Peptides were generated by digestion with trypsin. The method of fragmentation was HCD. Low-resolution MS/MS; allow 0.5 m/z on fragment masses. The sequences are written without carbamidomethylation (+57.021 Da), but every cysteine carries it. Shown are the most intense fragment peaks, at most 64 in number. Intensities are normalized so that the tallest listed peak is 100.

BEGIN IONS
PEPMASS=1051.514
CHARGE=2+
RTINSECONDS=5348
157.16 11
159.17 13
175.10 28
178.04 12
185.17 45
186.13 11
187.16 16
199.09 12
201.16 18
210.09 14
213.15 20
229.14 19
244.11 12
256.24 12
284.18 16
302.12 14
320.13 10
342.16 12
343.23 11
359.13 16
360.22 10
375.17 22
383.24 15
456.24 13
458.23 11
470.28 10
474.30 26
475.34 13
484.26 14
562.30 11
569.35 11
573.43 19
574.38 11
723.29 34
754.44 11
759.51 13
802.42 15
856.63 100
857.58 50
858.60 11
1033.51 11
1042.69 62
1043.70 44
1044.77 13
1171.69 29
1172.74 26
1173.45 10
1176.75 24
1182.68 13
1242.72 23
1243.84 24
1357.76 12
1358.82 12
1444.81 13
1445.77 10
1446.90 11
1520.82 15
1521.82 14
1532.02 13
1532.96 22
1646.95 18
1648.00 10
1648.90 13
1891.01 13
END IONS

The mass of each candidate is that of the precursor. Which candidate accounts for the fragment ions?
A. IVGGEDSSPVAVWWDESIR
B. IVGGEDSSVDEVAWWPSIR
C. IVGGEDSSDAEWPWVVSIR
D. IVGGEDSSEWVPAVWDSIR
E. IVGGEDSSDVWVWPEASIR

Answer: C

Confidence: 99%
Fragment ions: 175.10 = y1 | 375.17 = y3 | 474.30 = y4 | 573.43 = y5 | 759.51 = y6 | 856.63 = y7 | 1171.69 = y9 | 1242.72 = y10 | 1357.76 = y11 | 1444.81 = y12 | 723.29 = y12^2 | 1532.02 = y13 | 1646.95 = y14 | 213.15 = b2 | 456.24 = b5 | 157.16 = y1-H2O | 185.17 = a2 | 159.17 = imm(W) | 857.58 = y7 13C | 1172.74 = y9 13C | 1358.82 = y11 13C | 1445.77 = y12 13C | 1648.00 = y14 13C